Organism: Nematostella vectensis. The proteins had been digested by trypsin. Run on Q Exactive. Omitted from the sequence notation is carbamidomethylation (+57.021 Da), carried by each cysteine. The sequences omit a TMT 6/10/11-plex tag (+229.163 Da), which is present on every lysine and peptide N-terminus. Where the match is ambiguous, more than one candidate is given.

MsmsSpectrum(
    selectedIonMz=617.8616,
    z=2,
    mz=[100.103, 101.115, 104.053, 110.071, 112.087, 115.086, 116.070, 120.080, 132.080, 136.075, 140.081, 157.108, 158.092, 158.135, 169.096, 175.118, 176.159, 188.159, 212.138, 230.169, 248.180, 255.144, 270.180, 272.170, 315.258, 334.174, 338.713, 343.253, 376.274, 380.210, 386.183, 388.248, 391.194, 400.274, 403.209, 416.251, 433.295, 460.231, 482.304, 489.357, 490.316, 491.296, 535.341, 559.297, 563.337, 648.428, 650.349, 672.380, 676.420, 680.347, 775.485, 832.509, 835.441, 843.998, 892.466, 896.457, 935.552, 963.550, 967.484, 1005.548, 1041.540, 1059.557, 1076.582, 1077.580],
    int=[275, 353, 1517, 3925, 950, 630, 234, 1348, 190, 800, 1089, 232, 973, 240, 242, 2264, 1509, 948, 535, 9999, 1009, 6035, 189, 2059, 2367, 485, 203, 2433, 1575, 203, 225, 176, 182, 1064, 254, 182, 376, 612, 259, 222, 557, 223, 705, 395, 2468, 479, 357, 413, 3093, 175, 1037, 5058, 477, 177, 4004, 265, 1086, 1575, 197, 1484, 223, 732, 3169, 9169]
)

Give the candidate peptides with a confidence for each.
IGYLVGMPR
Estimated probability: 99%

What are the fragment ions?
| m/z | ion |
|---|---|
| 230.169 | whole tag |
| 255.144 | y2-NH3 |
| 832.509 | b6 |
| 892.466 | y8 |
| 676.420 | b4 |
| 563.337 | b3 |
| 343.253 | b1 |
| 315.258 | a1 |
| 175.118 | y1 |
| 272.170 | y2 |
| 963.550 | b7 |
| 104.053 | immonium M |
| 935.552 | a7 |
| 400.274 | b2 |
| 775.485 | b5 |
| 158.092 | y1-NH3 |
| 112.087 | immonium R-NH3 |
| 136.075 | immonium Y |
| 535.341 | a3 |
| 460.231 | y4 |
| 334.174 | int. GYL |
| 648.428 | a4 |
| 835.441 | y7 |
| 672.380 | y6 |
| 559.297 | y5 |
| 403.209 | y3 |
| 157.108 | y1-H2O |
| 386.183 | y3-NH3 |
| 270.180 | int. LVG |

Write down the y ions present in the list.
y1, y2, y3, y4, y5, y6, y7 and y8.